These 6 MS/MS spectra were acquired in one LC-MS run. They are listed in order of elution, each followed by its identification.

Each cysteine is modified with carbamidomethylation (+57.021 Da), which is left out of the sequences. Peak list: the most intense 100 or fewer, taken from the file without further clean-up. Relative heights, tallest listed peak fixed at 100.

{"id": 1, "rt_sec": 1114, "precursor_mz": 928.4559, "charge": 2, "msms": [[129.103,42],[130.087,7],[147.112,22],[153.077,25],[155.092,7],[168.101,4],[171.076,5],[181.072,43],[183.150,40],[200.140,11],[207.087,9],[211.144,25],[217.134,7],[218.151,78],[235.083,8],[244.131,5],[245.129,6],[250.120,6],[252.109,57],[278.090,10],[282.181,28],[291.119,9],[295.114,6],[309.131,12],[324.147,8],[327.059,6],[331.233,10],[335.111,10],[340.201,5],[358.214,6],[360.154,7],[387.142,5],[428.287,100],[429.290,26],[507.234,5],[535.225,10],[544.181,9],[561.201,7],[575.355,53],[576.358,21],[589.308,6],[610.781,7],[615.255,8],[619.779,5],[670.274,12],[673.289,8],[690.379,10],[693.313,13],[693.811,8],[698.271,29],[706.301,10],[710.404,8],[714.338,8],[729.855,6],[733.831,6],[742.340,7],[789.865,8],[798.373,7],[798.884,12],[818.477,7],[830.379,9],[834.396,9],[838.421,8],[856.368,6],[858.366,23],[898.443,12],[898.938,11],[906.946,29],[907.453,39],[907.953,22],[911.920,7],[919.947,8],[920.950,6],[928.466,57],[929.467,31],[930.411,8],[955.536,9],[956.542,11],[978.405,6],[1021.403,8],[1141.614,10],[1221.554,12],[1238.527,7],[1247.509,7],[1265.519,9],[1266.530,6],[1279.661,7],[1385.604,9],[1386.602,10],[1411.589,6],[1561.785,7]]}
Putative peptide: [Carbamyl]-HNGPEHWHKDFPIAK (99%)
Share of listed intensity explained: 54%
Bond coverage: 11 of 14
From protein: Carbonic anhydrase 2 (CA2, P00918)
Identified fragments:
- 428.29: y4
- 218.15: y2
- 575.36: y5
- 181.07: b1
- 129.10: y1-H2O
- 183.15: int PI-CO
- 698.27: b6-NH3
- 282.18: int PIA
- 429.29: y4 iso1
- 153.08: a1
- 211.14: int PI
- 147.11: y1
- 576.36: y5 iso1
- 200.14: y2-H2O
- 956.54: y8 iso1
- 278.09: b2-NH3
- 331.23: y3
- 335.11: b3-NH3
- 690.38: y6
- 1141.61: y9
- 706.30: b11-NH3(2+)
- 955.54: y8
- 838.42: y14(2+)
- 324.15: int HW
- 1021.40: b8-NH3
- 919.95: precursor-NH3(2+)
- 360.15: int DFP
- 130.09: y1-NH3
- 1561.79: y13
- 217.13: int FP-CO
- 818.48: y7
- 561.20: b5-NH3
- 295.11: b2
- 1411.59: b11-NH3
- 245.13: int FP
- 358.21: int FPI
- 244.13: int KD

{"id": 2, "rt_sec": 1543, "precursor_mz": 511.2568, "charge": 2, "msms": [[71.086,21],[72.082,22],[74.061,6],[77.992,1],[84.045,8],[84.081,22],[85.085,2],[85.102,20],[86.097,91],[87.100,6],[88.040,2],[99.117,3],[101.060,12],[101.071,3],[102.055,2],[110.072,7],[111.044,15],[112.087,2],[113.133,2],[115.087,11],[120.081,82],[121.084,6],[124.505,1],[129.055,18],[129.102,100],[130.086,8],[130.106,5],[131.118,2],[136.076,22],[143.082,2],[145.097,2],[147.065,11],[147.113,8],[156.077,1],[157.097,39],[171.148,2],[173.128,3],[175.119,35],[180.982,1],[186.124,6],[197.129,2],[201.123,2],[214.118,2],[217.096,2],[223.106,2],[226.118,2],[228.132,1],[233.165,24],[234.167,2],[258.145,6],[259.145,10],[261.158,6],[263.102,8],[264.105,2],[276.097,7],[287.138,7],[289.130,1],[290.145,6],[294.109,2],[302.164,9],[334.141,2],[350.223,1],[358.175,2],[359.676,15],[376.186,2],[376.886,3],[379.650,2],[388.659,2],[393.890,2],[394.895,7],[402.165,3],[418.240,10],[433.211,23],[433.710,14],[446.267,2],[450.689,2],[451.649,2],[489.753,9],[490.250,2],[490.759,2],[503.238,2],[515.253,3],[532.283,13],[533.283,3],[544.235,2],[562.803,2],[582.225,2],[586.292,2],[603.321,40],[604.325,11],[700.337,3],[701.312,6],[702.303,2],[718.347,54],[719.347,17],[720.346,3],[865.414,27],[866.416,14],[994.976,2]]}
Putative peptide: [Carbamyl]-LFDANKDR (99%)
Share of listed intensity explained: 65%
Bond coverage: 7 of 7
From protein: Glucose-6-phosphate isomerase (GPI, P06744)
Identified fragments:
- 129.10: a1
- 86.10: immonium L/I
- 120.08: immonium F
- 718.35: y6
- 603.32: y5
- 157.10: b1
- 175.12: y1
- 865.41: y7
- 433.21: y7(2+)
- 84.08: immonium K-NH3
- 719.35: y6 iso1
- 359.68: y6(2+)
- 866.42: y7 iso1
- 433.71: y7(2+) iso1
- 532.28: y4
- 604.33: y5 iso1
- 418.24: y3
- 302.16: y5(2+)
- 263.10: int FD
- 121.08: immonium F iso1
- 290.15: y2
- 87.10: immonium L/I iso1
- 130.11: a1 iso1
- 720.35: y6 iso2
- 515.25: y4-NH3
- 700.34: y6-H2O
- 533.28: y4 iso1
- 112.09: immonium R-NH3
- 264.11: int FD iso1
- 85.09: immonium K-NH3 iso1
- 358.18: b6-NH3(2+)
- 88.04: immonium D
- 334.14: int FDA
- 586.29: y5-NH3

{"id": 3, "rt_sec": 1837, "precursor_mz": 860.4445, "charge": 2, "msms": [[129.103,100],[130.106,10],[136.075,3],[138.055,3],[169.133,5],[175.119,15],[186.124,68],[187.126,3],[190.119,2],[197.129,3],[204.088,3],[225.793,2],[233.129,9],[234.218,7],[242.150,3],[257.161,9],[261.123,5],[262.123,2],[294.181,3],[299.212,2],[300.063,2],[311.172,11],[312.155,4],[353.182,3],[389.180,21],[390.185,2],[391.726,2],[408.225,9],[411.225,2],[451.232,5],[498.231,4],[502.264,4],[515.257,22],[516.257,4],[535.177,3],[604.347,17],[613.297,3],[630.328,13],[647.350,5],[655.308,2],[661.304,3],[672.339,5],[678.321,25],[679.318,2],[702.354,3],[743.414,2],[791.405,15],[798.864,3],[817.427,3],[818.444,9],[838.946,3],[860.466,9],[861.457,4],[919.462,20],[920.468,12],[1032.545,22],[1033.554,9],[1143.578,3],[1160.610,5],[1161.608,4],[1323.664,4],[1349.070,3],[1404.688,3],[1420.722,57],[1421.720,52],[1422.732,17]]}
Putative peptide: [Carbamyl]-AGKPYQLQIYPNER (99%)
Share of listed intensity explained: 49%
Bond coverage: 9 of 13
From protein: Dipeptidyl peptidase 9 (DPP9, Q86TI2)
Identified fragments:
- 1420.72: y11
- 1421.72: y11 iso1
- 678.32: y5
- 515.26: y4
- 1032.55: y8
- 389.18: int PYQ
- 919.46: y7
- 1422.73: y11 iso2
- 791.41: y6
- 175.12: y1
- 630.33: int PYQLQ
- 920.47: y7 iso1
- 1033.55: y8 iso1
- 1160.61: y9
- 451.23: y7-H2O(2+)
- 498.23: y4-NH3
- 502.26: int PYQL
- 1161.61: y9 iso1
- 516.26: y4 iso1
- 1323.66: y10
- 702.35: y11-NH3(2+)
- 1143.58: y9-NH3
- 136.08: immonium Y
- 390.19: int PYQ iso1
- 679.32: y5 iso1

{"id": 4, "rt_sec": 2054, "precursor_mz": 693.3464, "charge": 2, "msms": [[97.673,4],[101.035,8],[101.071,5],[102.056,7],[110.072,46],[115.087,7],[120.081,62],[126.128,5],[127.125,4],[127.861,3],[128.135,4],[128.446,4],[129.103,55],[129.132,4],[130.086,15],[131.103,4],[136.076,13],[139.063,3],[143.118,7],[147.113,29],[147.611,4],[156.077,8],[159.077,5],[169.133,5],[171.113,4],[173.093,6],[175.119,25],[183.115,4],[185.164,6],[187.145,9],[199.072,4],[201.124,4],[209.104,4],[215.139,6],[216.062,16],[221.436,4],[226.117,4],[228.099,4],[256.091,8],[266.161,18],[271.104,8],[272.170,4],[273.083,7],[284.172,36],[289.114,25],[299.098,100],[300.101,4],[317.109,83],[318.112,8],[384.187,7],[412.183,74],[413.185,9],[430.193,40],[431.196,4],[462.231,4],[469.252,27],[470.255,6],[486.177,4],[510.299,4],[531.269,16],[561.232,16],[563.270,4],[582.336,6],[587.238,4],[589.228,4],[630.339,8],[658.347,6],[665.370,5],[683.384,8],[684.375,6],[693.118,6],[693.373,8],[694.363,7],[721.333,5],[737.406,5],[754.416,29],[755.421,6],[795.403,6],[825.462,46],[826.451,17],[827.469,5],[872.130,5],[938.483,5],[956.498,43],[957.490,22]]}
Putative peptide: [Carbamyl]-GDTLMAATLGQHK (99%)
Share of listed intensity explained: 68%
Bond coverage: 11 of 12
From protein: N-acetylgalactosamine-6-sulfatase (GALNS, P34059)
Identified fragments:
- 299.10: b3-H2O
- 317.11: b3
- 412.18: b4-H2O
- 129.10: y1-H2O
- 110.07: immonium H
- 825.46: y8
- 956.50: y9
- 430.19: b4
- 284.17: y2
- 754.42: y7
- 147.11: y1
- 469.25: y4
- 289.11: a3
- 266.16: y2-H2O
- 216.06: b2
- 561.23: b5
- 130.09: y1-NH3
- 413.19: b4-H2O iso1
- 187.15: int TL-CO
- 318.11: b3 iso1
- 683.38: y6
- 101.04: b1
- 143.12: int LG-CO
- 215.14: int TL
- 470.26: y4 iso1
- 582.34: y5
- 173.09: int AT
- 755.42: y7 iso1
- 101.07: immonium Q
- 665.37: y6-H2O
- 938.48: y9-H2O
- 300.10: b3-H2O iso1
- 431.20: b4 iso1
- 171.11: int LG

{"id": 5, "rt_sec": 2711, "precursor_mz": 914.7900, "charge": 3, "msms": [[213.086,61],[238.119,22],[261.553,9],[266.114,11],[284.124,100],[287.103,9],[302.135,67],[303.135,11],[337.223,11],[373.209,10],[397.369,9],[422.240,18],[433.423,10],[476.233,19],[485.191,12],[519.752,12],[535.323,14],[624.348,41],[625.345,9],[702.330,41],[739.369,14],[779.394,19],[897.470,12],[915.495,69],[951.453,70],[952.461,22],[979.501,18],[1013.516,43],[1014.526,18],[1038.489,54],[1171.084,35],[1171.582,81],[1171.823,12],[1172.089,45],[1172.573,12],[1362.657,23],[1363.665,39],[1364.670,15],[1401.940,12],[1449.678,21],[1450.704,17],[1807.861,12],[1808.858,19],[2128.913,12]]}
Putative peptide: ETAVPGPLGIEDISPN[Deamidated]LSPDDKSFSR (90%)
Share of listed intensity explained: 62%
Bond coverage: 9 of 25
From protein: TP53-binding protein 1 (TP53BP1, Q12888)
Identified fragments:
- 284.12: b3-H2O
- 1171.58: y22(2+)
- 951.45: y8
- 302.14: b3
- 213.09: b2-H2O
- 1038.49: y9
- 1172.09: y22(2+) iso1
- 624.35: y5
- 1363.67: y12
- 952.46: y8 iso1
- 476.23: y8(2+)
- 1808.86: y16 iso1
- 422.24: int PGPLG
- 1450.70: y13
- 1364.67: y12 iso1
- 535.32: int PGPLGI
- 739.37: y6
- 1807.86: y16
- 519.75: y9(2+)
- 303.14: b3 iso1

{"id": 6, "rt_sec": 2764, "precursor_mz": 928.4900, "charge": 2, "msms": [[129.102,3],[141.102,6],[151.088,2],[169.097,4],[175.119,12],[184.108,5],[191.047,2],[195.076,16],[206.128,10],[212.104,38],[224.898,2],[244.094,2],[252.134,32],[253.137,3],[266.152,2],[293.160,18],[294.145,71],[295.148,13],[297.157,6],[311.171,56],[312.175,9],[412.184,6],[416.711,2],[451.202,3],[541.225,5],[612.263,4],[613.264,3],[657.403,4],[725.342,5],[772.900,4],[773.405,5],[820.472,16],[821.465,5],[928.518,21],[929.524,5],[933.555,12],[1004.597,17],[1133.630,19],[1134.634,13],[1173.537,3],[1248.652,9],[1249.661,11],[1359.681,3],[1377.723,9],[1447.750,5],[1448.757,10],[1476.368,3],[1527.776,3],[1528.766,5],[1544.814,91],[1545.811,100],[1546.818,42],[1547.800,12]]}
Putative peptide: NPVPAQDEALYQQLLR isolated at M+1 (85%)
Share of listed intensity explained: 83%
Bond coverage: 10 of 15
From protein: Chloride intracellular channel protein 3 (CLIC3, O95833)
Identified fragments:
- 1545.81: y13 iso1
- 1544.81: y13
- 294.15: b3-NH3
- 311.17: b3
- 1546.82: y13 iso2
- 212.10: b2
- 1133.63: y9
- 293.16: b3-H2O
- 1004.60: y8
- 820.47: y6
- 195.08: b2-NH3
- 295.15: b3-NH3 iso1
- 1134.63: y9 iso1
- 175.12: y1
- 933.56: y7
- 1249.66: y10 iso1
- 1448.76: y12 iso1
- 312.18: b3 iso1
- 1248.65: y10
- 297.16: int PAQ
- 141.10: int PA-CO
- 412.18: int PAQD
- 184.11: a2
- 1447.75: y12
- 541.23: int PAQDE
- 773.41: y13(2+) iso1
- 169.10: int PA
- 612.26: int PAQDEA
- 657.40: y5
- 772.90: y13(2+)
- 1527.78: y13-NH3
- 1359.68: y11-NH3
- 613.26: int PAQDEA iso1
- 244.09: int QD

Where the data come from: The sample was sourced from Homo sapiens. The sample: material: lung tissue; clinical group: adjacent non-tumor lung; method: label-free LC-MS/MS, Q Exactive, basic reversed-phase fractionation; fraction: bRPLC fraction 07. Protease used: trypsin. Fragmentation mode: HCD.